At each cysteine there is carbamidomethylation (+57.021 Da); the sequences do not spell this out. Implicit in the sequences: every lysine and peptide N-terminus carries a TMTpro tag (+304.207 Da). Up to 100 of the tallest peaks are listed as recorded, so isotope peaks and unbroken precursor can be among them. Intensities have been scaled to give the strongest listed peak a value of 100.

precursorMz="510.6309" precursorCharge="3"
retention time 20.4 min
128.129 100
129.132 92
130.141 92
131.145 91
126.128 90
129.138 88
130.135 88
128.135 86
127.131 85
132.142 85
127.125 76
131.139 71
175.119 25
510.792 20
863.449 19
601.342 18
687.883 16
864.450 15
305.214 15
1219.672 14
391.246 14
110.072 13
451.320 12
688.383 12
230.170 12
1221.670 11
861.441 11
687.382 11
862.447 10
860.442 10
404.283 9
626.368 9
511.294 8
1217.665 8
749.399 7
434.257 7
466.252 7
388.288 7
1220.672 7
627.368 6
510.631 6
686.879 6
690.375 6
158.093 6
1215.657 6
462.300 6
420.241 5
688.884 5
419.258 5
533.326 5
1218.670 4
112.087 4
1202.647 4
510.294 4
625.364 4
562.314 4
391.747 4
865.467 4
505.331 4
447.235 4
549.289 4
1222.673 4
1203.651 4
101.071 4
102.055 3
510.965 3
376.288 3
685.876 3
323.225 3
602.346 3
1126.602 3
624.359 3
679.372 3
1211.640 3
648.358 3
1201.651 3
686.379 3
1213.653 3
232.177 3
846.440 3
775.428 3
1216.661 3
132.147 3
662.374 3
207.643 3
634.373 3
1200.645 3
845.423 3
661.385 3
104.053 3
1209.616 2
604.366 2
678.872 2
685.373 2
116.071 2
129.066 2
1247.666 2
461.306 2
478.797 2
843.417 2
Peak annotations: 175.119 -> y1 +R, 391.246 -> y4²⁺ +SSK, 1126.602 -> y7 +TED, 404.283 -> b1 +V, 505.331 -> b2 +T, 634.373 -> b3 +E, 749.399 -> b4 +D, 158.093 -> y1-NH3, 376.288 -> a1, 510.631 -> precursor³⁺, 102.055 -> imm(E), 112.087 -> imm(R-NH3), 305.214 -> whole tag, 126.128 -> tag reporter, 127.125 -> tag reporter, 127.131 -> tag reporter, 128.129 -> tag reporter, 128.135 -> tag reporter, 129.132 -> tag reporter, 129.138 -> tag reporter, 130.135 -> tag reporter, 130.141 -> tag reporter, 131.139 -> tag reporter, 131.145 -> tag reporter, 132.142 -> tag reporter, 132.147 -> tag reporter, 391.747 -> y4²⁺ iso1, 510.965 -> precursor³⁺ iso1
First choice: VTEDSSKR
Posterior probability: 99%
Elemental formula: C52[13C]14H114N14[15N]4O22
Monoisotopic mass: 1528.8706 Da
Precursor error: +0.2 ppm
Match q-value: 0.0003
Observed mass: 1528.871 Da

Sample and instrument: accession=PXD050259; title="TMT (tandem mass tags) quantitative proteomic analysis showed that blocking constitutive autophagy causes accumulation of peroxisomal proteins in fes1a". Species of origin: Arabidopsis thaliana. Sample details: material: seedlings; medium: MS solid medium. Digestion protease: trypsin. Instrument: Q Exactive HF (fragmentation by HCD).